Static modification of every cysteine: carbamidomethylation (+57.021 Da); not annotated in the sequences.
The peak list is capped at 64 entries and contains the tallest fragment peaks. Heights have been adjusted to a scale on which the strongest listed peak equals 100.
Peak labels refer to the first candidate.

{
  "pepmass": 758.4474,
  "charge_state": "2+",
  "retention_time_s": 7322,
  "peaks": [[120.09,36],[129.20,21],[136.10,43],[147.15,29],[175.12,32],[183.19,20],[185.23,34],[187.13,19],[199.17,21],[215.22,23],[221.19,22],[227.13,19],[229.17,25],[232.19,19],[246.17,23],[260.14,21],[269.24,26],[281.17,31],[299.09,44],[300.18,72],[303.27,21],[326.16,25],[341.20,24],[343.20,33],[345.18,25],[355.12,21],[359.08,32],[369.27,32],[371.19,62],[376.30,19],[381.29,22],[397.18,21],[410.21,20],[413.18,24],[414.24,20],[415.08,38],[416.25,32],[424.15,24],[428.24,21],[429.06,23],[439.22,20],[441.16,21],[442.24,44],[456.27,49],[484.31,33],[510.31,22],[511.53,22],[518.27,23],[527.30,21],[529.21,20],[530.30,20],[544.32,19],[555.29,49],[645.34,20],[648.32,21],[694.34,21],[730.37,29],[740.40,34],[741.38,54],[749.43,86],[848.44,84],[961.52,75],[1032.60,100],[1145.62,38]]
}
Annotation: 175.12: y1+ | 187.13: b2+ | 232.19: y2+ | 300.18: b3+ | 343.20: a4+ | 345.18: y3+ | 371.19: b4+ | 456.27: a5+ | 484.31: b5+ | 518.27: y4-NH3+ | 527.30: a6+ | 555.29: b6+ | 648.32: y5+ | 848.44: y7+ | 961.52: y8+ | 1032.60: y9+ | 1145.62: y10+
Best candidate: ADLALALVTLW(+3.99)LGR
Conf.: 90%
Next best: none
PTMs: oxidation to kynurenine on W11
Elemental formula: C70H118N18O19
Monoisotopic mass: 1514.8821 Da
Precursor neutral mass: 1514.880 Da
Order not fixed by the main ion series: A1-D2, V8-T9, L10-W11

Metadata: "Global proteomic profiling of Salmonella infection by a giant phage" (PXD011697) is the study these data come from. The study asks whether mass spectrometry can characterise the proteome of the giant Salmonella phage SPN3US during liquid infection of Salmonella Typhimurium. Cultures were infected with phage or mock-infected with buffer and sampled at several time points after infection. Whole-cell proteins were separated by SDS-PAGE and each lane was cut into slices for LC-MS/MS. Recorded for this sample: organism: Salmonella enterica serovar Typhimurium; material: cells; medium: M9CA medium with glucose. Protease for the digest: trypsin. Spectrometer: Orbitrap Fusion Lumos. Fragment masses are of low resolution, good to about 0.5 m/z.